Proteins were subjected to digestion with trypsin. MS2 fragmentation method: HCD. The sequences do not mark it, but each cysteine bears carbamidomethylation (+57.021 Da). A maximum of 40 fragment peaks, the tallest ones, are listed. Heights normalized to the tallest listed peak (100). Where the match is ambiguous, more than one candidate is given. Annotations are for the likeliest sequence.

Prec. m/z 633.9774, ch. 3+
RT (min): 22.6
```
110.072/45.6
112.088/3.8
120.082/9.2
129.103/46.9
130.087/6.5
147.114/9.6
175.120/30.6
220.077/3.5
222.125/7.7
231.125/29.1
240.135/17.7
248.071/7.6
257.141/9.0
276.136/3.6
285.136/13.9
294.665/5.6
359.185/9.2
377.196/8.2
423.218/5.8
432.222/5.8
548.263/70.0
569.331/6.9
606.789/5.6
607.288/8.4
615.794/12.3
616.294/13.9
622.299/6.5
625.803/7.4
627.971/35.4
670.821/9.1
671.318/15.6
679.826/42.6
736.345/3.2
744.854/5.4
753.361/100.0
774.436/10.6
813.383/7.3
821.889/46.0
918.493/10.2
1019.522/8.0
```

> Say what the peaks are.
  753.361 y11++
  548.263 y12+++
  821.889 y12++
  110.072 H immonium
  679.826 y10++
  627.971 precursor-H2O+++
  175.120 y1+
  240.135 b2-H2O+
  671.318 y10-NH3++
  285.136 int. HF
  616.294 y9++ isotope
  615.794 y9++
  120.082 F immonium
  359.185 y5++
  670.821 y10-H2O++
  257.141 int. HF-CO
  607.288 y9-NH3++
  377.196 b3-H2O+
  813.383 y12-NH3++
  423.218 y6++
  432.222 y3+
  294.665 y4++
  606.789 y9-H2O++
  744.854 y11-NH3++
  112.088 R-NH3 immonium
  276.136 int. FQ

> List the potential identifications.
EKHFQQQEQERQER
Assignment confidence: high